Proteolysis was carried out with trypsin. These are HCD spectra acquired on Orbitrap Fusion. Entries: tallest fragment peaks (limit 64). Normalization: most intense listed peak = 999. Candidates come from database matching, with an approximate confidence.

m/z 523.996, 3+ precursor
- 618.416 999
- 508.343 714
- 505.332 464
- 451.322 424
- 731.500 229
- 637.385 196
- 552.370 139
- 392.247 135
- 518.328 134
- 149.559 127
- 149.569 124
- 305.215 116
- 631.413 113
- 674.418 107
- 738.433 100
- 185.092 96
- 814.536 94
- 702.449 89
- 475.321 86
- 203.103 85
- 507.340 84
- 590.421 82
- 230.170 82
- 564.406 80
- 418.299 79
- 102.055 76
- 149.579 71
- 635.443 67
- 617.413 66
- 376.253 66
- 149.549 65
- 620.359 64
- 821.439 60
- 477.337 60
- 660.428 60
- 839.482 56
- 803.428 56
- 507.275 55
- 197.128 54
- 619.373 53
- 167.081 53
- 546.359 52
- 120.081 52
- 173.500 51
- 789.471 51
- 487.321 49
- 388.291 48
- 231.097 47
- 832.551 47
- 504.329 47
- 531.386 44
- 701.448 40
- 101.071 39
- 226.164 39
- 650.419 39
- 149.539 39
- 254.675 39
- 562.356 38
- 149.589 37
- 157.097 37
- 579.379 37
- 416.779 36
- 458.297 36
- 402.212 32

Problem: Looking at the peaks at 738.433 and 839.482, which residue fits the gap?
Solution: The spacing of 101.049 matches threonine (T), whose residue mass is 101.048.

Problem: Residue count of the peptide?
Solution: A total of 9 residues.

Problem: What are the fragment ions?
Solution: y1 +K(+304.21) = 451.322, y1++ = 226.164, y2 +G = 508.343, y2++ = 254.675, y3 +E = 637.385, y4 +T = 738.433, y5 +T = 839.482, b1 +(+304.21)-S = 392.247, b2 +L = 505.332, b3 +L = 618.416, b4 +I = 731.500, b5 +T = 832.551, y3-H2O = 619.373, y3-NH3 = 620.359, b2-H2O = 487.321, b5-H2O = 814.536, a2 = 477.337, a3 = 590.421, internal TT-H2O = 185.092, internal TT = 203.103, internal TE = 231.097, immonium E = 102.055, intact tag = 305.215

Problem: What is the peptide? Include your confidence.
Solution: (+304.21)-SLLITTEGK(+304.21) - 0.99